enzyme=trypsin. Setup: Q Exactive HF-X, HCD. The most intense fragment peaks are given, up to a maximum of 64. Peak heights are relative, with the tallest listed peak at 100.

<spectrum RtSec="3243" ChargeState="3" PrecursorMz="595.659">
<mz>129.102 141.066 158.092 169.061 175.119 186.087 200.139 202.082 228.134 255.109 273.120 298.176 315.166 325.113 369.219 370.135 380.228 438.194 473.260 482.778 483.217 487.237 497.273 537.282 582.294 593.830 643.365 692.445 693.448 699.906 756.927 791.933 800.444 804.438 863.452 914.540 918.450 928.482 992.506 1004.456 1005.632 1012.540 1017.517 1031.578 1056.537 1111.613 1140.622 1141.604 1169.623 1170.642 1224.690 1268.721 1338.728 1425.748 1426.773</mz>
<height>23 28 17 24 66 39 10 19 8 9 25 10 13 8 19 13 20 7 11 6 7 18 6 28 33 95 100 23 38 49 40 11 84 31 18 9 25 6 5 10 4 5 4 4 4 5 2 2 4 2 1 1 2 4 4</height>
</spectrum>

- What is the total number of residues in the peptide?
  It contains 16 residues.

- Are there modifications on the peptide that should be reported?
  No, none to report.

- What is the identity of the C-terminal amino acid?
  The residue is arginine (R).

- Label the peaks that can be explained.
  y1 175.12; y6^2 380.23; y8^2 473.26; y9^2 537.28; y10^2 593.83; y11^2 643.37; y12^2 699.91; y13^2 756.93; y14^2 800.44; b2 186.09; b3 273.12; y8-NH3 928.48; y9-NH3 1056.54; y10-NH3 1169.62; y14-NH3^2 791.93; b2-NH3 169.06; b3-H2O 255.11; b4-NH3 370.14; b5-NH3 483.22; b6-NH3 582.29; a2 158.09; internal NL-CO 200.14; internal NS 202.08; internal NL 228.13; internal SNL 315.17

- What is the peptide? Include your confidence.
  ANSNLVLQADRSLIDR
How sure: high, 99%

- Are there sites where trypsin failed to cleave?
  The number of missed sites is 1: after R11.